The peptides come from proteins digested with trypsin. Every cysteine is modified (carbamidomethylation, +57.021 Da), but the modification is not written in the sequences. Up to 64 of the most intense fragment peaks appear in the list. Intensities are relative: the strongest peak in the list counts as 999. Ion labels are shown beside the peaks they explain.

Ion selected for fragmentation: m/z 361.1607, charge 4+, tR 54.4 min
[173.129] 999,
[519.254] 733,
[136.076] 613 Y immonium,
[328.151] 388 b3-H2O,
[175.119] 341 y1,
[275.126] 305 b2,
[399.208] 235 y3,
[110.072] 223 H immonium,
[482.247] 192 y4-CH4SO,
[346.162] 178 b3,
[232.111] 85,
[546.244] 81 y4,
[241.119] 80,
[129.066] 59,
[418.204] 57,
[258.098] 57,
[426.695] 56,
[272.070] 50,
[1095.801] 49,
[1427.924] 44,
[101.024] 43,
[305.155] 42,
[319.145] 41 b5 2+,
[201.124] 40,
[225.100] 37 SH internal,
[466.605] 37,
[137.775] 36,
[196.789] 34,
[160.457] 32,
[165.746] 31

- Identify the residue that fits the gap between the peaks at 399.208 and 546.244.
  The interval measures 147.036 and matches methionine (M) with oxidation, residue mass 147.035.

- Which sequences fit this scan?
  HHAYQCVM[+15.9949]SHR
Estimated probability: 99%
Not ruled out: nothing close

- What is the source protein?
  Enolase (eno, P48285, Helicobacter pylori), residues 357 to 367.

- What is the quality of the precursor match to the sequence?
  theoretical_mz=361.1608; error=-0.2 ppm.

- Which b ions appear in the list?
  b2, b3 and b5.

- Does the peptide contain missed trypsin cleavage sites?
  Count: 0.